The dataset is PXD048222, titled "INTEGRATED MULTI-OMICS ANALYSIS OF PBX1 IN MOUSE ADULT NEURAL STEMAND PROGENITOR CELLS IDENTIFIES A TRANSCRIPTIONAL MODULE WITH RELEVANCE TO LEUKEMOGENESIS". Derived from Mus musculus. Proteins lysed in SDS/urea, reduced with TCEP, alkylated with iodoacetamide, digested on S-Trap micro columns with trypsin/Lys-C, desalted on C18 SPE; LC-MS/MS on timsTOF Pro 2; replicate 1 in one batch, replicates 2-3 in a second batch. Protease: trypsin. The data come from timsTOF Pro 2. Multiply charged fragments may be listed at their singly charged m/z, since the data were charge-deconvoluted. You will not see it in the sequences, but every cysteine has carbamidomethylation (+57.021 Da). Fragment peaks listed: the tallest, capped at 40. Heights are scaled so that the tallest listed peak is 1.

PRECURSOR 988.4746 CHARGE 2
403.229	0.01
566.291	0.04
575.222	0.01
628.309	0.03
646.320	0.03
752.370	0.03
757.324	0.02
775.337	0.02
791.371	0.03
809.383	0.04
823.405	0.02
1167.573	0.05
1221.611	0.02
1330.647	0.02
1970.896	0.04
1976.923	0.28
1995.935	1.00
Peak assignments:
ion	m/z
y11	1167.573
y12 +Y	1330.647
b6	646.320
b7 +Y	809.383
b6-H2O	628.309
b7-H2O	791.371
Top hit: ACTLTVYPPEEATPSPSR [weak]